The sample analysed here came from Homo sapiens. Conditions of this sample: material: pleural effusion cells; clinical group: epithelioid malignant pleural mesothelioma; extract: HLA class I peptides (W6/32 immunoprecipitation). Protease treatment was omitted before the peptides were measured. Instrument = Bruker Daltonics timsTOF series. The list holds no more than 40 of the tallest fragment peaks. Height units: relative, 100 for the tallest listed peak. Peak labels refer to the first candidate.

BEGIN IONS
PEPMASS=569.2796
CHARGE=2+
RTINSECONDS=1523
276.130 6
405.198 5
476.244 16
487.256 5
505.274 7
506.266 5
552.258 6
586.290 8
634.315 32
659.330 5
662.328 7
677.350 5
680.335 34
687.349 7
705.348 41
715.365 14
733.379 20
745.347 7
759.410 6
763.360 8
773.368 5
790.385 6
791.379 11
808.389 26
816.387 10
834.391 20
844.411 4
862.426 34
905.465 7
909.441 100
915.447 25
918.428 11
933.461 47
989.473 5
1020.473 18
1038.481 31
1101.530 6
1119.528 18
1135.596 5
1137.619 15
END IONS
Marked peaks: 276.13: y2; 680.34: y5; 808.39: y6; 909.44: y7; 1038.48: y8; 733.38: b6; 862.43: b7; 933.46: b8; 662.33: y5-H2O; 790.39: y6-H2O; 791.38: y6-NH3; 1020.47: y8-H2O; 715.37: b6-H2O; 844.41: b7-H2O; 915.45: b8-H2O; 905.47: a8; 476.24: internal KFEA; 505.27: internal TQKF
Leading candidate: VETQKFEAW, 0.99
Modifications: none | Molecular formula: C53H76N12O16 | Matched intensity: 64% | Bond coverage: 7 of 8 | Protein match: Formin-binding protein 1 (FNBP1, Q96RU3) | Protein positions: 470-478 | Measured neutral mass: 1136.545 Da | Order not fixed by the main ion series: K5-F6